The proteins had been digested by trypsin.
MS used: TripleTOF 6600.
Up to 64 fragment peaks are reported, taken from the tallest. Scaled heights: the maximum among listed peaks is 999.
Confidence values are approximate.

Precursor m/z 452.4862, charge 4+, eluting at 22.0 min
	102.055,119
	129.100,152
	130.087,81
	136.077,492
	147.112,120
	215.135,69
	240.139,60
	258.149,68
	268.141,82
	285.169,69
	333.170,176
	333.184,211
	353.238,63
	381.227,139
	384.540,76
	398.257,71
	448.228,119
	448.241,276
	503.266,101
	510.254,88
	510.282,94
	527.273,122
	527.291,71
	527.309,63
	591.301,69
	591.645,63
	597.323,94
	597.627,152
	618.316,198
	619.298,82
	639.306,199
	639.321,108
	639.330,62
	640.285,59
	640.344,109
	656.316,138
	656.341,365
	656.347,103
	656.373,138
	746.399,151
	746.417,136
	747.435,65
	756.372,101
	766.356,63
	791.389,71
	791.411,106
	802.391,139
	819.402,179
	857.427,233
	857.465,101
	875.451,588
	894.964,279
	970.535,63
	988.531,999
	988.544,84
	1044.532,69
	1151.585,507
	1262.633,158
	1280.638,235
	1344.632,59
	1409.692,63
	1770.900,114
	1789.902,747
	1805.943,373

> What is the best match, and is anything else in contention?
{"QRIEEYLEKDGLGEK": "very strong"}

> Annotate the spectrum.
102.055 [imm. E] | 130.087 [y1-NH3] | 136.077 [imm. Y] | 147.112 [y1] | 258.149 [y2-H2O] | 268.141 [b2-NH3] | 285.169 [b2] | 381.227 [b3-NH3] | 384.540 [y10³⁺] | 398.257 [b3] | 448.228 [prec-NH3⁴⁺] | 527.291 [b4] | 618.316 [y6] | 639.306 [b5-NH3] | 656.341 [b5] | 746.399 [y7] | 791.411 [a6] | 819.402 [b6] | 857.427 [y8-H2O] | 875.451 [y8] | 970.535 [y9-H2O] | 988.531 [y9] | 1151.585 [y10] | 1262.633 [y11-H2O] | 1280.638 [y11] | 1344.632 [b11-NH3] | 1409.692 [y12]